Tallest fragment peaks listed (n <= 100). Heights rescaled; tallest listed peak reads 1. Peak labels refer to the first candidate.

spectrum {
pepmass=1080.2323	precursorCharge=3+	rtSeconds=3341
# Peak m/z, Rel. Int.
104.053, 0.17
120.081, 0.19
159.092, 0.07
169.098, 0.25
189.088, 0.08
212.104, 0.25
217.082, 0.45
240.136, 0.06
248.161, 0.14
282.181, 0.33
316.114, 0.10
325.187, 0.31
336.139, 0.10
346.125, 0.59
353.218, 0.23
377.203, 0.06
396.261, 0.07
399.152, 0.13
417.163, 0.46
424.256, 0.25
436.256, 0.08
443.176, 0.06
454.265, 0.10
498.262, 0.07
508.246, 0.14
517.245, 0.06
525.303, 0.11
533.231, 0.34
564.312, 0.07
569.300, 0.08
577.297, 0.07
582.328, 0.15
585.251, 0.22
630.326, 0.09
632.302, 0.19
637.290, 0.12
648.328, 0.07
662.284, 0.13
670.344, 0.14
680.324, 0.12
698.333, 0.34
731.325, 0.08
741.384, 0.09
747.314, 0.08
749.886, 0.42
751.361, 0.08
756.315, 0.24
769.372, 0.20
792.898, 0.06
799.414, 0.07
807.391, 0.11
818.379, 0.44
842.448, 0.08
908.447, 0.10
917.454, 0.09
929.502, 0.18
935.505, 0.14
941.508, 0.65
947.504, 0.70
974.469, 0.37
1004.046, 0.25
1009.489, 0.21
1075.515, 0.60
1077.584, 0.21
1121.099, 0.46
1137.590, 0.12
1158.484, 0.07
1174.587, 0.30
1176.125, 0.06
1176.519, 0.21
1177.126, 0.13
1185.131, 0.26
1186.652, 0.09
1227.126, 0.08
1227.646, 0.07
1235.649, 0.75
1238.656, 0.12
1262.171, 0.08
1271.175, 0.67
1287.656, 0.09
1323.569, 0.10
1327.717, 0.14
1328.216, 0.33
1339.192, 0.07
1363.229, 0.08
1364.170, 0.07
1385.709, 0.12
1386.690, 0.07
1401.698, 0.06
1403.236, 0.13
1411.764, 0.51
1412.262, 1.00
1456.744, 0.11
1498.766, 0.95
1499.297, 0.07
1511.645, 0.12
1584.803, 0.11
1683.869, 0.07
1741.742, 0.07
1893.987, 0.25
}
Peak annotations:
  248.161 y2 +TK
  377.203 y3 +E
  508.246 y4 +M
  637.290 y5 +E
  807.391 y7 +GI
  908.447 y8 +T
  1009.489 y9 +T
  1137.590 y10 +K
  569.300 y10++
  1385.709 y12 +FT
  1456.744 y13 +A
  1584.803 y14 +Q
  792.898 y14++
  1683.869 y15 +V
  842.448 y15++
  1893.987 y17 +PI
  947.504 y17++
  1004.046 y18++ +L
  1077.584 y19++ +F
  1121.099 y20++ +S
  1185.131 y21++ +Q
  1235.649 y22++ +T
  1271.175 y23++ +A
  1327.717 y24++ +L
  1363.229 y25++ +A
  1411.764 y26++ +P
  217.082 b2 +TD
  346.125 b3 +E
  417.163 b4 +A
  585.251 b6 +PA
  698.333 b7 +L
  769.372 b8 +A
  1176.125 y21-H2O++
  1227.126 y22-NH3++
  1262.171 y23-H2O++
  1403.236 y26-NH3++
  399.152 b4-H2O
  680.324 b7-H2O
  751.361 b8-H2O
  189.088 a2
  670.344 a7
  741.384 a8
  169.098 int. AP
  240.136 int. APA
  282.181 int. PAL
  316.114 int. DEA
  353.218 int. APAL
  454.265 int. PALAT
  582.328 int. PALATQ
  104.053 imm(M)
  120.081 imm(F)
  1328.216 y24++ 13C
  1412.262 y26++ 13C
Match: TDEAPALATQSFLPIVQAFTKTTGIEMETK - 0.90
Mods: none; Calculated monoisotopic mass: 3237.6479 Da; Error: +8.4 ppm; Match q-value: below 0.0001; Source protein: Isocitrate dehydrogenase [NADP] (Celly_0015, F0RFA8); Precursor neutral mass: 3237.675 Da
Looks chimeric with: TGTTQNQSDGWFMGMVPNLVTGVWVGGEDR (3+, m/z 1080.50): y5 533.231, y6 632.302, y7 818.379, y8 917.454, y9 974.469, y10 1075.515, y11 1174.587, b12 1323.569, y14 1498.766, b16 1741.742

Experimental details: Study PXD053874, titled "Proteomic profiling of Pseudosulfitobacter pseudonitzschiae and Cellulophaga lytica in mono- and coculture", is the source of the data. Species in the dataset: Cellulophaga lytica and Pseudosulfitobacter pseudonitzschiae. Conditions of this sample: material: cells from agar colonies; medium: RMAR agar (1.2% agar). The sample was digested using trypsin. Acquisition: HCD on Orbitrap Exploris 480.